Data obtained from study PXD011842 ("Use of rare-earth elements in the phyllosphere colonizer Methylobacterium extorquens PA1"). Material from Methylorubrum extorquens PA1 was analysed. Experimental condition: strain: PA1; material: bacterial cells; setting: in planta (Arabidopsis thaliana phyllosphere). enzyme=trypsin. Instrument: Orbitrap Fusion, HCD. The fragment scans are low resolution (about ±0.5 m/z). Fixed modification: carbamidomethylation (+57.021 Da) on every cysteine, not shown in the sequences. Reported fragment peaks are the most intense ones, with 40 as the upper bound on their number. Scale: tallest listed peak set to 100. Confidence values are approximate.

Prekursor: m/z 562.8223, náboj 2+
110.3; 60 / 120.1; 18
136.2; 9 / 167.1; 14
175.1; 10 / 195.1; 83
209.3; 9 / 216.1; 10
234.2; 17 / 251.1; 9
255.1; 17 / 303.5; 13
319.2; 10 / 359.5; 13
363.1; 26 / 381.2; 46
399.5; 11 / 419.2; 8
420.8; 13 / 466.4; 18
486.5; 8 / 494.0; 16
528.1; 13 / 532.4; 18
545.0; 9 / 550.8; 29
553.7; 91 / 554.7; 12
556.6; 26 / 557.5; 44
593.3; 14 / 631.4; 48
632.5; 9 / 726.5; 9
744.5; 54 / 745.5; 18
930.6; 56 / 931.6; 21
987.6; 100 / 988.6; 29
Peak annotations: imm. F at 120.1, a2 at 167.1, y1 at 175.1, b2 at 195.1, y2-17 at 255.1, b3 at 381.2, y3 at 419.2, y4 at 532.4, precursor-18^2 at 553.7, b5 at 593.3, y5 at 631.4, y5 M+1 at 632.5, y6-18 at 726.5, y6 at 744.5, y6 M+1 at 745.5, y7 at 930.6, y7 M+1 at 931.6, y8 at 987.6, y8 M+1 at 988.6
Plausible peptides:
* HGWLVLFPR - 0.99
PTMs: none | Chemical formula: C56H81N15O10 | Share of listed intensity explained: 64% | Neutral mass: 1123.630 Da | Order taken from the database: F7-P8